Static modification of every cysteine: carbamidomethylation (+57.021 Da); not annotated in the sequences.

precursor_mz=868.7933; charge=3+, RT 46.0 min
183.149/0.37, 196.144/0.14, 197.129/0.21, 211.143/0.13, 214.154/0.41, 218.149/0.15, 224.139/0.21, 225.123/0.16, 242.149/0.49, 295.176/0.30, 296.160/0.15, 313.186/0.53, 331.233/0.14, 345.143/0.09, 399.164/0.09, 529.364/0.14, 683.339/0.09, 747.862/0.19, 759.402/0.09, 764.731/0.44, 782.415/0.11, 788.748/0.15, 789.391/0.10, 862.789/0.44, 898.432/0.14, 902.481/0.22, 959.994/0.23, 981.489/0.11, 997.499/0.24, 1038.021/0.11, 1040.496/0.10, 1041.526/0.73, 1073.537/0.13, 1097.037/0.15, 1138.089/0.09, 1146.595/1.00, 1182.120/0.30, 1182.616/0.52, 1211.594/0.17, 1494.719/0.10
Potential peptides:
#1 QLAPIYDQLGEAFKDRDDVVIAK (probable, 90%)
Modifications: none
Elemental formula: C117H186N30O37
Calculated monoisotopic mass: 2603.3595 Da
Precursor error: -0.6 ppm
Share of listed intensity explained: 76%
Bond coverage: 8 of 22
Source protein: Protein disulfide-isomerase (NEZAVI_LOCUS9495, A0A9P0HDX3)
Position in protein: 403-425
Taxon: Nezara viridula
Stretches of unproven order: Q1-L2, P4-I5, Q8-D18, A22-K23
Peak labels:
mz,ion
218.15,y(2)
331.23,y(3)
529.36,y(5)
902.48,y(16)²⁺
959.99,y(17)²⁺
1041.53,y(18)²⁺
1146.60,y(20)²⁺
764.73,y(20)³⁺
1182.12,y(21)²⁺
242.15,b(2)
313.19,b(3)
1138.09,y(20)-NH3²⁺
224.14,b(2)-H2O
225.12,b(2)-NH3
295.18,b(3)-H2O
296.16,b(3)-NH3
1211.59,b(11)-NH3
214.15,a(2)
862.79,parent-H2O³⁺
183.15,PI-CO internal
211.14,PI internal
1182.62,y(21)²⁺ 13C

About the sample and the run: The specimen is from Nezara viridula. The sample: material: salivary glands; sex and stage: mature female; extract: soluble protein extract, trypsin digest. Digestion protease: trypsin. The instrument in this experiment was Q Exactive Plus.